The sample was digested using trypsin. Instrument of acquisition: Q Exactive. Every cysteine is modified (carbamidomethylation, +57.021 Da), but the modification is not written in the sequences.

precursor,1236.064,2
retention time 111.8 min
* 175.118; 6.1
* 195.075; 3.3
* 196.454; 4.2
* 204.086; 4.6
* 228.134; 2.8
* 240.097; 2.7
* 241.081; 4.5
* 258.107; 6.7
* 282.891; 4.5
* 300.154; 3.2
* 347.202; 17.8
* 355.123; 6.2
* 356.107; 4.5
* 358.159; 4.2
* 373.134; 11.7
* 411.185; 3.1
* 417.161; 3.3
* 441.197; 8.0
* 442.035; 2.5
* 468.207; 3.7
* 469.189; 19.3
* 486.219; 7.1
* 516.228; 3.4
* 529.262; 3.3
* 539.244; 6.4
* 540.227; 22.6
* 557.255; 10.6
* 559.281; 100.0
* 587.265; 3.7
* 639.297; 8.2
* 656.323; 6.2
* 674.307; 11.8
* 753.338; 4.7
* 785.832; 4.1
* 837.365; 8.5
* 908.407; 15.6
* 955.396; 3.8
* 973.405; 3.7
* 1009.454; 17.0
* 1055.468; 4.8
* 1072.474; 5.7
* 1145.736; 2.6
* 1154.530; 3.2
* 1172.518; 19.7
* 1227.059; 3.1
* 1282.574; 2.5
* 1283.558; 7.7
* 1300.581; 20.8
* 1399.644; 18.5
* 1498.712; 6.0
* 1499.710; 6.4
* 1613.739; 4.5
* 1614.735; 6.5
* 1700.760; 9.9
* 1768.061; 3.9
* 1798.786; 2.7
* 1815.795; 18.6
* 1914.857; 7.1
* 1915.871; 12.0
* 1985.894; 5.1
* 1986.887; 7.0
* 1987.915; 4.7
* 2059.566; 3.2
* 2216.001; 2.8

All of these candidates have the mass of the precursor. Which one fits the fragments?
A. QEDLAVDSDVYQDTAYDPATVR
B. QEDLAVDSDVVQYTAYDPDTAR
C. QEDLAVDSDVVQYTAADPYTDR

B, i.e. QEDLAVDSDVVQYTAYDPDTAR. Looking at matched b and y ions, we get 16 for A, 23 for B and 20 for C.

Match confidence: 99%
Labelled peaks:
  175.118 y1
  228.134 internal-VQ
  240.097 b2-H2O
  241.081 b2-NH3
  258.107 b2
  300.154 internal-DLA
  347.202 y3
  355.123 b3-H2O
  356.107 b3-NH3
  358.159 internal-EDL
  373.134 b3
  417.161 internal-VDSD
  468.207 b4-H2O
  469.189 b4-NH3
  486.219 b4
  529.262 a5
  539.244 b5-H2O
  540.227 b5-NH3
  557.255 b5
  559.281 y5
  639.297 b6-NH3
  656.323 b6
  674.307 y6
  753.338 b7-H2O
  837.365 y7
  908.407 y8
  955.396 b9-H2O
  973.405 b9
  1009.454 y9
  1072.474 b10
  1172.518 y10
  1227.059 parent-H2O++
  1282.574 b12-NH3
  1283.558 y11-NH3
  1300.581 y11
  1399.644 y12
  1498.712 y13
  1499.710 y13 iso1
  1613.739 y14
  1614.735 y14 iso1
  1700.760 y15
  1815.795 y16
  1914.857 y17
  1915.871 y17 iso1
  1985.894 y18
  1986.887 y18 iso1